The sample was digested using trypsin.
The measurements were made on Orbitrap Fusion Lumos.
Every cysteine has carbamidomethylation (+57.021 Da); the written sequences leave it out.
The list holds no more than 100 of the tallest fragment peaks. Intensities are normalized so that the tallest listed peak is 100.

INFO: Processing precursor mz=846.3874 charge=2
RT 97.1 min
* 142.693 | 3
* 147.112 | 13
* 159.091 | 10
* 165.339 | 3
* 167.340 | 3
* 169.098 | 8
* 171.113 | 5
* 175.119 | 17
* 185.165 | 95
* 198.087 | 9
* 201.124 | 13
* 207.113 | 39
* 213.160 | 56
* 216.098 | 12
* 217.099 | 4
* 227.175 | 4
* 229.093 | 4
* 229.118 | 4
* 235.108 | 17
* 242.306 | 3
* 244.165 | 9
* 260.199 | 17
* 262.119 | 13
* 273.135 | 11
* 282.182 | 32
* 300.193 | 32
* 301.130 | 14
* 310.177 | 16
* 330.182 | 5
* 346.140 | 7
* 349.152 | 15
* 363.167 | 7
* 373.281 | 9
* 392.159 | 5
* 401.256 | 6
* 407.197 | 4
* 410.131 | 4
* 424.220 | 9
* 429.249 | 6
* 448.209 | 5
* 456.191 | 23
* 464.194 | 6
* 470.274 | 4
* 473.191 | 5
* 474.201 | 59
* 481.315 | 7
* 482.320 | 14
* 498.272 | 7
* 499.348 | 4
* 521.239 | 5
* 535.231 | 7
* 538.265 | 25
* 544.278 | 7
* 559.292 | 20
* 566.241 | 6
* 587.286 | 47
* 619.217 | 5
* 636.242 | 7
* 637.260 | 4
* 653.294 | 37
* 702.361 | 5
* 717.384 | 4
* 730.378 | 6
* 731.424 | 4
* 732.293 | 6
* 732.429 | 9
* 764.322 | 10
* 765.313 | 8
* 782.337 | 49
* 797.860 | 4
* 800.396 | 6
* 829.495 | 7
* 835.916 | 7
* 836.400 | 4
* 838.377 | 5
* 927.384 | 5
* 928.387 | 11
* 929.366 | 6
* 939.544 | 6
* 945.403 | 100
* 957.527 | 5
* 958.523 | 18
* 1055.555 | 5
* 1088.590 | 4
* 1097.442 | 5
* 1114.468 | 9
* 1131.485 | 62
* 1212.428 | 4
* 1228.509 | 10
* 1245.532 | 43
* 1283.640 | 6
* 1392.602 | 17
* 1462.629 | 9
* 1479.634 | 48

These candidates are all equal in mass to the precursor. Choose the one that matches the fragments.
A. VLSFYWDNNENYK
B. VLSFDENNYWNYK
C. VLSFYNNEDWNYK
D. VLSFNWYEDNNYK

VLSFNWYEDNNYK (D).

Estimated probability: 99%
Peak labels: 945.403 y7+, 185.165 a2+, 1131.485 y8+, 213.160 b2+, 782.337 y6+, 1479.634 y11+, 1245.532 y9+, 207.113 internal SF-CO, 653.294 y5+, 282.182 b3-H2O+, 300.193 b3+, 538.265 y4+, 235.108 internal SF, 1392.602 y10+, 310.177 y2+, 349.152 internal SFN, 301.130 internal NW, 262.119 internal FN, 147.112 y1+, 201.124 internal LS, 273.135 internal NW-CO, 928.387 y7-NH3+, 1228.509 y9-NH3+, 764.322 y6-H2O+, 159.091 W immonium, 1114.468 y8-NH3+, 1462.629 y11-NH3+, 424.220 y3+, 765.313 y6-NH3+, 544.278 b5-NH3+, 535.231 internal SFNW, 429.249 b4-H2O+, 566.241 y8++, 464.194 y7-H2O++, 521.239 y4-NH3+, 392.159 internal NNY, 927.384 y7-H2O+, 407.197 y3-NH3+, 217.099 internal SF-H2O, 229.093 internal NN